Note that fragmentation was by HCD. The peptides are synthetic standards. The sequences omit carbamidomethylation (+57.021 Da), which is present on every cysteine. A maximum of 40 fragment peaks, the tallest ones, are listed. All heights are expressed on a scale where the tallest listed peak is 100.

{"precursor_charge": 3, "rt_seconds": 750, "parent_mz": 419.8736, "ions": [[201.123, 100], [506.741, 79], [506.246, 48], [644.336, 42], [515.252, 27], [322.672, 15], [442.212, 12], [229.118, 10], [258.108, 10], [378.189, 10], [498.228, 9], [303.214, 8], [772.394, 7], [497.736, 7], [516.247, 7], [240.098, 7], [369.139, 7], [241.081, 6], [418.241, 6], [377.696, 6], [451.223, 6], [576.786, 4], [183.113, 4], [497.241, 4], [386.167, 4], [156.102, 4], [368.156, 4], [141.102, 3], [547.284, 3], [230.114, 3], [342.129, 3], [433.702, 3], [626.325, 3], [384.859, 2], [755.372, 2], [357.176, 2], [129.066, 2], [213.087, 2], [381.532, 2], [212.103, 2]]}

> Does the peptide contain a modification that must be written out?
No modifications to list.

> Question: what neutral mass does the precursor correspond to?
1256.599 Da = 3 × (m/z − 1.00728).

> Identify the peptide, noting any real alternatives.
  DIQEQPEDRK [0.99]

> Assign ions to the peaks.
[(303.214, "y2"), (418.241, "y3"), (547.284, "y4"), (644.336, "y5"), (322.672, "y5++"), (772.394, "y6"), (451.223, "y7++"), (515.252, "y8++"), (381.532, "y9+++"), (229.118, "b2"), (357.176, "b3"), (626.325, "y5-H2O"), (755.372, "y6-NH3"), (377.696, "y6-H2O++"), (378.189, "y6-NH3++"), (506.246, "y8-H2O++"), (506.741, "y8-NH3++"), (201.123, "a2"), (230.114, "internal QE-CO"), (240.098, "internal QE-H2O"), (258.108, "internal QE"), (342.129, "internal PED"), (368.156, "internal QEQ-H2O"), (386.167, "internal QEQ"), (498.228, "internal PEDR")]